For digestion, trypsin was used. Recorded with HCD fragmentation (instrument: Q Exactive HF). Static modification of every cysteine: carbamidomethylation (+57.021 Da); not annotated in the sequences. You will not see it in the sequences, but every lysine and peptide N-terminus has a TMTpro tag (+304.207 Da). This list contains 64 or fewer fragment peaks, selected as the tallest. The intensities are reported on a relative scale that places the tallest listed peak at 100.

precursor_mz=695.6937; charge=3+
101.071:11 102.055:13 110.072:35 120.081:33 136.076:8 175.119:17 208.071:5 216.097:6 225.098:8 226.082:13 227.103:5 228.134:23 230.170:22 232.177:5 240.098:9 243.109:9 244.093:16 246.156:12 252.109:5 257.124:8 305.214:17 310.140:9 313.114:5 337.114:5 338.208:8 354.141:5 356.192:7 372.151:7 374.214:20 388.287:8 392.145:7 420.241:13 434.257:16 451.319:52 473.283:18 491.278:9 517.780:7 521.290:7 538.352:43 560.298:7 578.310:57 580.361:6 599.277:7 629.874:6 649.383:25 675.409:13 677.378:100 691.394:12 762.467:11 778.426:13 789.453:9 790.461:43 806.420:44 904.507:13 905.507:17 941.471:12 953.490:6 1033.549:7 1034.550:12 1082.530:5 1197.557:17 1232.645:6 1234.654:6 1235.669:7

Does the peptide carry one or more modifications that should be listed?
No.

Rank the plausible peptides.
DASIDFEDVNHSK [confident, 99%]

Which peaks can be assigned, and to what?
102.055: imm. E; 110.072: imm. H; 120.081: imm. F; 305.214: tag ion; 338.208: y3++; 392.145: int DFE; 420.241: b1; 451.319: y1; 491.278: b2; 538.352: y2; 560.298: b3-H2O; 578.310: b3; 675.409: y3; 691.394: b4; 778.426: a5; 789.453: y4; 806.420: b5; 953.490: b6; 1082.530: b7; 1197.557: b8

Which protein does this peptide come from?
Cytochrome B5 isoform C (CYTB5-C, Q9ZNV4), residues 51 to 63; the same sequence is also encoded elsewhere (other genes: 1).

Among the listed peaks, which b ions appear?
b1, b2, b3, b4, b5, b6, b7 and b8.

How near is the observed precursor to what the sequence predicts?
Theoretical m/z = 695.6963, thus error = -3.8 ppm.

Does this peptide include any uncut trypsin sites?
No.